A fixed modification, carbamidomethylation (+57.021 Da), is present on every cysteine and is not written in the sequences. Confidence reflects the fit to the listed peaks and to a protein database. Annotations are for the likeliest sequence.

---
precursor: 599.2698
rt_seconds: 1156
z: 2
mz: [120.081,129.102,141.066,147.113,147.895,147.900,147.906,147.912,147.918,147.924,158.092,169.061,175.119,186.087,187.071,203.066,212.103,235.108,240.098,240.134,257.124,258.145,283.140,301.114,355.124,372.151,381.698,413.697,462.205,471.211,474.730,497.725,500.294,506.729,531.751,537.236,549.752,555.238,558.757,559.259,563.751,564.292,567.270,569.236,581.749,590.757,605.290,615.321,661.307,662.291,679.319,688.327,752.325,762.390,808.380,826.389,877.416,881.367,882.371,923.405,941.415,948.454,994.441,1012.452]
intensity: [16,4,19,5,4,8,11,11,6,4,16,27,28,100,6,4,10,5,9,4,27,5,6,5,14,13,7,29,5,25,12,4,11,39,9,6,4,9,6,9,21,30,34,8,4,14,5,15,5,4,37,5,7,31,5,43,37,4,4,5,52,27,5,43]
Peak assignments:
| m/z | ion |
|---|---|
| 120.081 | immonium F |
| 158.092 | a2+ |
| 169.061 | b2-NH3+ |
| 175.119 | y1+ |
| 186.087 | b2+ |
| 187.071 | AD internal |
| 240.098 | b3-NH3+ |
| 257.124 | b3+ |
| 301.114 | NAD internal |
| 355.124 | b4-NH3+ |
| 372.151 | b4+ |
| 381.698 | y6-CH4SO++ |
| 413.697 | y6++ |
| 462.205 | y7-H2O++ |
| 471.211 | y7++ |
| 474.730 | y8-CH4SO++ |
| 497.725 | y8-H2O++ |
| 500.294 | y4-CH4SO+ |
| 506.729 | y8++ |
| 531.751 | y9-CH4SO++ |
| 555.238 | y9-NH3++ |
| 563.751 | y9++ |
| 564.292 | y4+ |
| 567.270 | precursor-CH4SO++ |
| 590.757 | precursor-NH3++ |
| 615.321 | y5-CH4SO+ |
| 661.307 | y5-H2O+ |
| 662.291 | y5-NH3+ |
| 679.319 | y5+ |
| 762.390 | y6-CH4SO+ |
| 808.380 | y6-H2O+ |
| 826.389 | y6+ |
| 877.416 | y7-CH4SO+ |
| 923.405 | y7-H2O+ |
| 941.415 | y7+ |
| 948.454 | y8-CH4SO+ |
| 994.441 | y8-H2O+ |
| 1012.452 | y8+ |
Suggested sequence: ANADFDNM[+15.9949]KR (99%)
Error: +0.5 ppm; Intensity explained: 83%; Backbone bonds with an ion: 7 of 9; Protein match: Protein GrpE (grpE, A0AA86DZU0); Residues: 56-65; Taxon: Sulfurospirillum multivorans; Neutral mass: 1196.525 Da

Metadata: Organisms in this study: Sulfurospirillum multivorans and Sulfurospirillum cavolei NBRC 109482. Protease for the digest: trypsin. How were the spectra acquired? On Orbitrap Fusion, using HCD.